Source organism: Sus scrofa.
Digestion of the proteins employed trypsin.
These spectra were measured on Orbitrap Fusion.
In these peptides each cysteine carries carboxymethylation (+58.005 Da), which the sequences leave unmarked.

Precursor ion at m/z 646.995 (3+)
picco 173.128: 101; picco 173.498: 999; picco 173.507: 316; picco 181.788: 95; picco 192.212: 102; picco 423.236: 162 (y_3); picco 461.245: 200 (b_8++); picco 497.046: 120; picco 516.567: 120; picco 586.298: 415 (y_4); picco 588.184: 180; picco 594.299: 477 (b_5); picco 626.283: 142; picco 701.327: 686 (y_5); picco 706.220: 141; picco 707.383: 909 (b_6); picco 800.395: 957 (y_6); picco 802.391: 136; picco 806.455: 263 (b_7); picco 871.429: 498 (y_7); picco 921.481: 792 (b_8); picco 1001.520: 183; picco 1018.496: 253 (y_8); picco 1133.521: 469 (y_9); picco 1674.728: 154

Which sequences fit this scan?
* RQPPDLVDFAVDYFTR (confident)

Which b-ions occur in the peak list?
b5, b6, b7 and b8.